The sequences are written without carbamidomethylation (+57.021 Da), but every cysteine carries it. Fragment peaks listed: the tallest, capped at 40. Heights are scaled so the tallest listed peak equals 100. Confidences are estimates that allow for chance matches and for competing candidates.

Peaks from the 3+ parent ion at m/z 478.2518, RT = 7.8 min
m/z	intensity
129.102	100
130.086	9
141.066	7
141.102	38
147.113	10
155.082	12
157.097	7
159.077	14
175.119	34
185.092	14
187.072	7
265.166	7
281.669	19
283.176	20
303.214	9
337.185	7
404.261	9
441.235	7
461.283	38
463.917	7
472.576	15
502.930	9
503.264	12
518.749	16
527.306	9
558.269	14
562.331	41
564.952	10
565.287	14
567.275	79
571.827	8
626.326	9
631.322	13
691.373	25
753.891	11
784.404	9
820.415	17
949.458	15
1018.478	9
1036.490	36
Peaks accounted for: 175.12 y1+ +R; 303.21 y2+ +K; 404.26 y3+ +T; 461.28 y4+ +G; 562.33 y5+ +T; 281.67 y5++; 691.37 y6+ +E; 820.42 y7+ +E; 949.46 y8+ +E; 1036.49 y9+ +S; 518.75 y9++; 567.28 y10++ +P; 631.32 y11++ +K; 337.19 y6-H2O++; 1018.48 y9-H2O+; 558.27 y10-H2O++; 283.18 b2-NH3+; 472.58 parent-NH3+++; 141.07 int TG-H2O; 157.10 int PS-CO; 159.08 int TG; 185.09 int PS
Top hit: (+43.01)-KKPSEEETGTKR [almost certain]
Elemental formula: C58H101N19O23; Share of listed intensity explained: 62%; Protein match: Pyrin and HIN domain-containing protein 1 (PYHIN1, Q6K0P9); Residues: 140-151; Taxon: Homo sapiens; Measured neutral mass: 1431.734 Da; Order not shown by the fragments: none

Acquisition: The biological material was derived from Homo sapiens. Recorded for this sample: clinical group: histologically normal; time: adult; material: natural killer cells; extract: basic reversed-phase peptide fractionation; method: basic reversed-phase fractionation, LTQ Orbitrap Elite; fraction: 07. Enzyme: trypsin. Precursor fragmentation: HCD.